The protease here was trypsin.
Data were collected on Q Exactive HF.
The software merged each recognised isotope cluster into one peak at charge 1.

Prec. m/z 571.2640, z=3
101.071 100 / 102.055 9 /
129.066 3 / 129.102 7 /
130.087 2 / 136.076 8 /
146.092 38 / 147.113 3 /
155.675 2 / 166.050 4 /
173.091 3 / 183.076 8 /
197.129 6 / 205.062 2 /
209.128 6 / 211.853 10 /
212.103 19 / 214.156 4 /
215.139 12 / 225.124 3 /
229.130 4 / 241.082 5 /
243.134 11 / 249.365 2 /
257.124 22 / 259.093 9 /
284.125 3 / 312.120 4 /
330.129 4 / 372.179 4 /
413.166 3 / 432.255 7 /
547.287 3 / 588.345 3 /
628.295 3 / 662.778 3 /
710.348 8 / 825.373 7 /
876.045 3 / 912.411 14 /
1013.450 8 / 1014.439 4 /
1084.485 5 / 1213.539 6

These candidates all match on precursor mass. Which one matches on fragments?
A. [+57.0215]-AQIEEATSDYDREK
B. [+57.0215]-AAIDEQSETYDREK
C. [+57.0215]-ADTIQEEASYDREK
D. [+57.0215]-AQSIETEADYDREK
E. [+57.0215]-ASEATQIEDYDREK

The answer is A, [+57.0215]-AQIEEATSDYDREK.

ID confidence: probable, 85%
Assigned peaks: a1 (101.071), immonium E (102.055), b1 (129.066), y1-H2O (129.102), y1-NH3 (130.087), immonium Y (136.076), y1 (147.113), AT internal (173.091), IE-CO internal (215.139), IE-H2O internal (225.124), a2 (229.130), EE-H2O internal (241.082), IE internal (243.134), b2 (257.124), EE internal (259.093), EEA-H2O internal (312.120), EEA internal (330.129), IEE internal (372.179), y3 (432.255), y4 (547.287), b5 (628.295), y11-H2O(2+) (662.778), y5 (710.348), y6 (825.373), y7 (912.411), y8 (1013.450), y9 (1084.485), y10 (1213.539)